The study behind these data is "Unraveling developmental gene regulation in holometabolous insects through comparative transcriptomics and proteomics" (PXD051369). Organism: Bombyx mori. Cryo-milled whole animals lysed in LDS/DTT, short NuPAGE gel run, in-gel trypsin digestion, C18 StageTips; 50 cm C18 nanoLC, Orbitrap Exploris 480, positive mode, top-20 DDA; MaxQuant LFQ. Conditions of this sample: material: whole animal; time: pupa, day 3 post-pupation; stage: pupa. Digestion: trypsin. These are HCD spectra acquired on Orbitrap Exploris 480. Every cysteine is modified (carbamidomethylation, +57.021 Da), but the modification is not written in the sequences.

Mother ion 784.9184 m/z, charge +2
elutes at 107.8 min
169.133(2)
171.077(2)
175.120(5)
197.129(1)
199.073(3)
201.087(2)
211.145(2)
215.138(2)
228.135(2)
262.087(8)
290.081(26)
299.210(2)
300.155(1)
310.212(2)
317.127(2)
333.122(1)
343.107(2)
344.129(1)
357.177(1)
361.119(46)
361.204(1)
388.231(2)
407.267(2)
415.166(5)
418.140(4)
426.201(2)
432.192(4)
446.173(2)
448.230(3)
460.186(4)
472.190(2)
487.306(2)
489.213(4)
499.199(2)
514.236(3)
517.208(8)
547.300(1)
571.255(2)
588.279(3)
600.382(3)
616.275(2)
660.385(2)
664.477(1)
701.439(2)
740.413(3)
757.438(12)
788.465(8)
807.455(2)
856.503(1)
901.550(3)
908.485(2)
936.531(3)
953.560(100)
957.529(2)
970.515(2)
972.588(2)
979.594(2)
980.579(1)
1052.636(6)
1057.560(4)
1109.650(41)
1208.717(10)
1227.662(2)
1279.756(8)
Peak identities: 175.12 y1 +R, 448.23 y3 +SW, 547.30 y4 +V, 660.39 y5 +L, 757.44 y6 +P, 856.50 y7 +V, 953.56 y8 +P, 1052.64 y9 +V, 1109.65 y10 +G, 1208.72 y11 +V, 1279.76 y12 +A, 290.08 b2 +CE, 361.12 b3 +A, 460.19 b4 +V, 517.21 b5 +G, 616.28 b6 +V, 740.41 y6-NH3, 936.53 y8-NH3, 343.11 b3-H2O, 499.20 b5-H2O, 262.09 a2, 333.12 a3, 432.19 a4, 489.21 a5, 588.28 a6, 169.13 int. VP-CO, 197.13 int. VP, 201.09 int. EA, 211.15 int. PL, 228.14 int. AVG, 300.16 int. EAV, 310.21 int. VPL, 357.18 int. EAVG, 407.27 int. PVPL
Best candidate: CEAVGVPVPLVSWR
Posterior probability: 99%
Also possible: -
Modified residues: only the fixed ones | Monoisotopic mass: 1567.8181 Da | Precursor error: +2.7 ppm | Backbone bonds with an ion: 11 of 13 | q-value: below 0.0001 | Measured neutral mass: 1567.822 Da
Probable co-eluting peptide: KPLIIVAEDVDGEALSTLVVNR (3+), giving 388.23 y3, 600.38 y5, 664.48 b6, 788.47 y7, 901.55 y8, 972.59 y9